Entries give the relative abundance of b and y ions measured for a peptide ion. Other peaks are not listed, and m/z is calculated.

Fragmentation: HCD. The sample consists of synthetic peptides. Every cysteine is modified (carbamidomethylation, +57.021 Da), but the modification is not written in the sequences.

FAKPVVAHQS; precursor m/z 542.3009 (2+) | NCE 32
	(219.113 9%) <b2>
	(234.108 11%) <y2>
	(369.201 10%) <y7^2>
	(371.167 27%) <y3>
	(425.750 10%) <b8^2>
	(433.248 22%) <y8^2>
	(442.204 18%) <y4>
	(541.273 12%) <y5>
	(713.434 8%) <b7>
	(737.394 100%) <y7>
	(850.493 15%) <b8>

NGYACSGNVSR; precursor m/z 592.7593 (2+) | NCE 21
	(172.072 15%) <b2>
	(175.119 2%) <y1>
	(262.151 9%) <y2>
	(335.135 60%) <b3>
	(361.219 3%) <y3>
	(390.177 4%) <y7^2>
	(406.172 20%) <b4>
	(425.695 6%) <y8^2>
	(507.227 22%) <y9^2>
	(532.284 11%) <y5>
	(535.738 9%) <y10^2>
	(566.203 7%) <b5>
	(619.316 29%) <y6>
	(779.346 54%) <y7>
	(824.299 3%) <b8>
	(850.384 100%) <y8>
	(923.368 4%) <b9>
	(1013.447 7%) <y9>

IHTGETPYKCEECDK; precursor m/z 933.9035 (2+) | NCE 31
	(147.113 3%) <y1>
	(251.150 100%) <b2>
	(262.140 7%) <y2>
	(352.198 24%) <b3>
	(422.170 19%) <y3>
	(538.262 15%) <b5>
	(551.213 8%) <y4>
	(614.752 7%) <y9^2>
	(639.310 17%) <b6>
	(665.276 4%) <y10^2>
	(680.256 6%) <y5>
	(758.308 6%) <y12^2>
	(803.337 3%) <b13^2>
	(808.832 50%) <y13^2>
	(840.286 25%) <y6>
	(860.851 14%) <b14^2>
	(877.361 53%) <y14^2>
	(899.426 5%) <b8>
	(968.381 14%) <y7>
	(1027.521 3%) <b9>
	(1131.445 4%) <y8>
	(1228.497 58%) <y9>
	(1316.594 9%) <b11>
	(1329.545 17%) <y10>
	(1445.637 8%) <b12>
	(1458.588 4%) <y11>
	(1515.609 33%) <y12>
	(1605.667 3%) <b13>
	(1616.657 52%) <y13>

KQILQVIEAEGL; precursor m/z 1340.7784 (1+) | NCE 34
	(257.161 14%) <b2>
	(370.245 39%) <b3>
	(483.329 36%) <b4>
	(611.388 48%) <b5>
	(631.330 2%) <y6>
	(710.456 100%) <b6>
	(823.540 64%) <b7>
	(858.457 3%) <y8>
	(952.583 43%) <b8>
	(1023.620 37%) <b9>
	(1152.662 33%) <b10>
	(1209.684 8%) <b11>

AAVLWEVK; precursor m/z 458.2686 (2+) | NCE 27
	(143.081 48%) <b2>
	(147.113 8%) <y1>
	(242.150 40%) <b3>
	(246.181 24%) <y2>
	(337.697 5%) <y5^2>
	(355.234 4%) <b4>
	(375.224 12%) <y3>
	(387.231 9%) <y6^2>
	(561.303 88%) <y4>
	(670.356 1%) <b6>
	(674.387 100%) <y5>
	(773.456 71%) <y6>
	(844.493 14%) <y7>

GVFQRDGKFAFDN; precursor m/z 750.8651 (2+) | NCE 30
	(133.061 30%) <y1>
	(248.088 37%) <y2>
	(395.156 29%) <y3>
	(432.224 3%) <b4>
	(444.738 9%) <b8^2>
	(466.193 13%) <y4>
	(518.272 42%) <b9^2>
	(553.791 44%) <b10^2>
	(588.325 15%) <b5>
	(627.325 33%) <b11^2>
	(684.838 100%) <b12^2>
	(703.352 26%) <b6>
	(741.357 5%) <y6>
	(760.374 15%) <b7>
	(798.378 9%) <y7>
	(888.469 58%) <b8>
	(913.405 5%) <y8>
	(1035.537 35%) <b9>
	(1069.506 5%) <y9>
	(1106.574 36%) <b10>
	(1253.643 8%) <b11>

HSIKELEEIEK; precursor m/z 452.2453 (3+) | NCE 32
	(147.113 86%) <y1>
	(225.098 94%) <b2>
	(233.642 4%) <b4^2>
	(276.155 55%) <y2>
	(298.164 49%) <b5^2>
	(324.166 4%) <y5^2>
	(338.182 53%) <b3>
	(354.706 32%) <b6^2>
	(380.708 5%) <y6^2>
	(389.239 44%) <y3>
	(419.227 17%) <b7^2>
	(466.277 20%) <b4>
	(483.748 50%) <b8^2>
	(509.277 31%) <y8^2>
	(518.282 59%) <y4>
	(540.290 23%) <b9^2>
	(565.819 5%) <y9^2>
	(595.320 19%) <b5>
	(604.812 13%) <b10^2>
	(609.335 30%) <y10^2>
	(647.325 100%) <y5>
	(708.404 11%) <b6>
	(760.409 63%) <y6>
	(837.446 14%) <b7>
	(889.451 37%) <y7>
	(966.489 32%) <b8>
	(1017.546 16%) <y8>
	(1079.573 4%) <b9>

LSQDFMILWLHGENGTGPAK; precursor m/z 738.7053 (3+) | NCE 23
	(147.113 3%) <y1>
	(201.123 38%) <b2>
	(329.182 6%) <b3>
	(444.209 19%) <b4>
	(484.233 12%) <y10^2>
	(540.775 12%) <y11^2>
	(591.277 9%) <b5>
	(633.815 41%) <y12^2>
	(644.336 3%) <y7>
	(690.357 56%) <y13^2>
	(722.318 9%) <b6>
	(746.899 47%) <y14^2>
	(812.419 75%) <y15^2>
	(830.400 12%) <y9>
	(835.402 6%) <b7>
	(885.953 56%) <y16^2>
	(921.946 6%) <b16^2>
	(943.467 100%) <y17^2>
	(948.486 9%) <b8>
	(967.459 9%) <y10>
	(998.983 19%) <b18^2>
	(1007.496 75%) <y18^2>
	(1051.012 72%) <y19^2>
	(1080.543 3%) <y11>

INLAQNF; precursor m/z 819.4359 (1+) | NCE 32
	(166.086 12%) <y1>
	(228.134 100%) <b2>
	(280.129 24%) <y2>
	(341.218 57%) <b3>
	(408.188 13%) <y3>
	(412.255 15%) <b4>
	(540.314 9%) <b5>

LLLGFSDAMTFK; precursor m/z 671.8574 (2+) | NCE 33
	(147.113 7%) <y1>
	(227.175 100%) <b2>
	(294.181 10%) <y2>
	(340.259 3%) <b3>
	(395.229 20%) <y3>
	(397.281 3%) <b4>
	(473.721 3%) <y8^2>
	(502.231 2%) <y9^2>
	(526.269 11%) <y4>
	(558.773 2%) <y10^2>
	(597.307 16%) <y5>
	(712.333 11%) <y6>
	(799.365 29%) <y7>
	(946.434 19%) <y8>
	(1003.455 68%) <y9>
	(1116.539 48%) <y10>
	(1229.623 3%) <y11>

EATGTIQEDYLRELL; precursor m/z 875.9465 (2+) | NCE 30
	(132.102 23%) <y1>
	(201.087 21%) <b2>
	(245.186 15%) <y2>
	(302.135 10%) <b3>
	(460.204 11%) <b5>
	(530.330 30%) <y4>
	(643.414 16%) <y5>
	(753.857 9%) <b13^2>
	(921.504 42%) <y7>
	(1050.547 63%) <y8>
	(1178.605 100%) <y9>
	(1291.689 47%) <y10>
	(1392.737 14%) <y11>
	(1449.758 21%) <y12>
	(1550.806 9%) <y13>

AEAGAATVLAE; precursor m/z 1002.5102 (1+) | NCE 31
	(201.087 22%) <b2>
	(272.124 45%) <b3>
	(329.146 38%) <b4>
	(400.183 100%) <b5>
	(471.220 62%) <b6>
	(572.267 47%) <b7>
	(671.336 38%) <b8>